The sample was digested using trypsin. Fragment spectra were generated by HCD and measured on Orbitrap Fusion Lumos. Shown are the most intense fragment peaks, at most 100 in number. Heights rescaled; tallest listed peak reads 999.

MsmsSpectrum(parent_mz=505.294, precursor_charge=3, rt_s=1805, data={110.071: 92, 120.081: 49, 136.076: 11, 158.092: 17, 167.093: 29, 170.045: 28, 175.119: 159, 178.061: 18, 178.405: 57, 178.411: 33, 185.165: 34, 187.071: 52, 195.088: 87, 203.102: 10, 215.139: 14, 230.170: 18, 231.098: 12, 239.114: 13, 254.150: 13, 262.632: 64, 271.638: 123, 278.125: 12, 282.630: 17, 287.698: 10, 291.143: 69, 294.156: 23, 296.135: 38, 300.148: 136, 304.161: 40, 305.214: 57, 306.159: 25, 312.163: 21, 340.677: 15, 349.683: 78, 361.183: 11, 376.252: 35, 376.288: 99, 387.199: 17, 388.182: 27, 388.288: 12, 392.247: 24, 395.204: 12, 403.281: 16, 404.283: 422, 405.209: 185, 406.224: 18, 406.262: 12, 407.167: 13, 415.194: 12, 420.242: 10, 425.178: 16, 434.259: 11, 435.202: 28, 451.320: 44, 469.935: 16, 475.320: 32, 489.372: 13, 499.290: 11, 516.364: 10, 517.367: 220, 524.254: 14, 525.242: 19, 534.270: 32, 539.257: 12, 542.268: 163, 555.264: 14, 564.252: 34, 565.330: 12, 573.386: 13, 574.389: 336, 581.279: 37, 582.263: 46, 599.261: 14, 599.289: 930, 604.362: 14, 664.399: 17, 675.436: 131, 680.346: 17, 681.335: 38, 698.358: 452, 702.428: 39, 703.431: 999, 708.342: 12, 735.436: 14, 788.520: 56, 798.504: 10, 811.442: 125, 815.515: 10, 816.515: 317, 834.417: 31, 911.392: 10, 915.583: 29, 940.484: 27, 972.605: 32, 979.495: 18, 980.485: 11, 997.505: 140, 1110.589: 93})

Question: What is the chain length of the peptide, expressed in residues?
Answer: 11 residues.

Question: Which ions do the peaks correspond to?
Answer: 175.119 -> y1 +R; 304.161 -> y2 +E; 405.209 -> y3 +T; 542.268 -> y4 +H; 271.638 -> y4(2+); 599.289 -> y5 +G; 300.148 -> y5(2+); 698.358 -> y6 +V; 349.683 -> y6(2+); 811.442 -> y7 +L; 406.224 -> y7(2+); 940.484 -> y8 +E; 997.505 -> y9 +G; 1110.589 -> y10 +I; 404.283 -> b1 +[TMTpro]-V; 517.367 -> b2 +I; 574.389 -> b3 +G; 703.431 -> b4 +E; 816.515 -> b5 +L; 915.583 -> b6 +V; 972.605 -> b7 +G; 158.092 -> y1-NH3; 387.199 -> y3-H2O; 388.182 -> y3-NH3; 524.254 -> y4-H2O; 525.242 -> y4-NH3; 262.632 -> y4-H2O(2+); 581.279 -> y5-H2O; 582.263 -> y5-NH3; 291.143 -> y5-H2O(2+); 680.346 -> y6-H2O; 681.335 -> y6-NH3; 340.677 -> y6-H2O(2+); 979.495 -> y9-H2O; 980.485 -> y9-NH3; 798.504 -> b5-H2O; 376.288 -> a1; 489.372 -> a2; 675.436 -> a4; 788.520 -> a5; 499.290 -> p-H2O(3+); 167.093 -> int. GH-CO; 187.071 -> int. GE; 195.088 -> int. GH; 203.102 -> int. TE-CO; 231.098 -> int. TE; 239.114 -> int. HT; 278.125 -> int. GHT-H2O; 294.156 -> int. VGH; 296.135 -> int. GHT; 395.204 -> int. VGHT; 425.178 -> int. GHTE; 110.071 -> Imm-H; 305.214 -> intact tag

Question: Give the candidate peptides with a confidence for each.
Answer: [TMTpro]-VIGELVGHTER
Reliability: 0.99